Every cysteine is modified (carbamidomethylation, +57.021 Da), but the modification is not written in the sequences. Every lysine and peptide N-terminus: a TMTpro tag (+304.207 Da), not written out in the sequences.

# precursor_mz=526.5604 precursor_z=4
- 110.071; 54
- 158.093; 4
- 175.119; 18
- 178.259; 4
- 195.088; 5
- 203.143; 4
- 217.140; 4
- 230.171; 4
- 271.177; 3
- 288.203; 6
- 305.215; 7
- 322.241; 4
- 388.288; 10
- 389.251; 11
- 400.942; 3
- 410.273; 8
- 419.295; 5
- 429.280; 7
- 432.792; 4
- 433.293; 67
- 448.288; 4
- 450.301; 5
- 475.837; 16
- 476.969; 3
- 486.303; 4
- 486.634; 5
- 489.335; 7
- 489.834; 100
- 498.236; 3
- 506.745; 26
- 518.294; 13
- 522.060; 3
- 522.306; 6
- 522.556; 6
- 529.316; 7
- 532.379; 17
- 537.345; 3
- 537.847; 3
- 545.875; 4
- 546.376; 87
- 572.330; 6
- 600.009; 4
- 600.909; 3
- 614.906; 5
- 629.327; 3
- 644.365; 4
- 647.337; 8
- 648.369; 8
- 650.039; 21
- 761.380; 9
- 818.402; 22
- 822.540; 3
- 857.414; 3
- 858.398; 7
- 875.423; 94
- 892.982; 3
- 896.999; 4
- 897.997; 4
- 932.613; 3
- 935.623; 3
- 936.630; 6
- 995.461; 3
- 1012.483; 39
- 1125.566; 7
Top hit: QKLIHGGNEETLR
How sure: 99%
Molecular formula: C79[13C]14H157N23[15N]4O27
Monoisotopic mass: 2102.2093 Da
Precursor error: +1.5 ppm
Matched intensity: 80%
Backbone bonds with an ion: 11 of 12
From protein: Carnitine O-palmitoyltransferase 2, mitochondrial (Cpt2, P52825)
Protein positions: 304-316
Observed mass: 2102.212 Da
Order not shown by the fragments: Q1-K2
What each peak is: b3++ 489.834; y8 875.423; b4++ 546.376; b2++ 433.293; immonium H 110.071; y9 1012.483; y9++ 506.745; y7 818.402; y1 175.119; y4 518.294; y3 389.251; y6 761.380; y5 647.337; b5+++ 410.273; b9+++ 529.316; whole tag 305.215; y8-NH3 858.398; b6+++ 429.280; y10 1125.566; precursor-NH3++++ 522.306; y2 288.203; b10+++ 572.330; precursor-NH3++++ M+1 522.556; b5++ 614.906; int(HG) 195.088; b8+++ M+1 486.634; b8+++ 486.303; y1-NH3 158.093; b7+++ 448.288; y9-NH3 995.461; y5-H2O 629.327; precursor-H2O++++ 522.060; y9-NH3++ 498.236; y8-H2O 857.414; y2-NH3 271.177

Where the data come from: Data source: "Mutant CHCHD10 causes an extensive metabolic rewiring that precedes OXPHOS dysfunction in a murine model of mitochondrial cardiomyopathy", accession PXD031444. The sample comes from Mus musculus. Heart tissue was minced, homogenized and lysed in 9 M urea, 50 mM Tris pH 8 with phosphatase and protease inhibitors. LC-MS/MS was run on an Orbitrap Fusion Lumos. The sample: material: heart. Enzyme: trypsin. Spectra were recorded on Orbitrap Fusion Lumos using HCD fragmentation.